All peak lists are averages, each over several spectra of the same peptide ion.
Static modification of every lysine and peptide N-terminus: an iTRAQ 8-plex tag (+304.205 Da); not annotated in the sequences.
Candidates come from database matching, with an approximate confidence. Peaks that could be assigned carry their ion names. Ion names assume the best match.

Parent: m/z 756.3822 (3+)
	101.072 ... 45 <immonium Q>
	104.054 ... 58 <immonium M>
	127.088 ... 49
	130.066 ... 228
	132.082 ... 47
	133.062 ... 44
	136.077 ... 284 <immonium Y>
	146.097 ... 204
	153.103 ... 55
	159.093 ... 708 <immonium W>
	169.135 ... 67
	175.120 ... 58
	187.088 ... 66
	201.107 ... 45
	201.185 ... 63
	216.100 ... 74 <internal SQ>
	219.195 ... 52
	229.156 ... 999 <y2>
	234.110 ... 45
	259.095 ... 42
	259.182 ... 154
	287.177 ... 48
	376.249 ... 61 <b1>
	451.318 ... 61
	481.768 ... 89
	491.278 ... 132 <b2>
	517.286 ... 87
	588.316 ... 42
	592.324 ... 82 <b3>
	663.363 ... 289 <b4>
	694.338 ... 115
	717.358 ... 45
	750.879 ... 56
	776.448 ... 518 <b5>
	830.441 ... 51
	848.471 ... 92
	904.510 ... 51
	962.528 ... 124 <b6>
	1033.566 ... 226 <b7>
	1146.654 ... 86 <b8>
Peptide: ADTALWALYDSQGNPMPL, probability 0.99
Elemental formula: C95[13C]7H155N24[15N]O31S; Calculated mass: 2266.1247 Da; Matched intensity: 65%; Protein: Uncharacterized protein YcbJ (ycbJ, P0AB03); Protein positions: 26-43; Organism: Escherichia coli; Order not fixed by the main ion series: Y9-M16, P17-L18

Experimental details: Source species: Escherichia coli. Fragmentation type: HCD.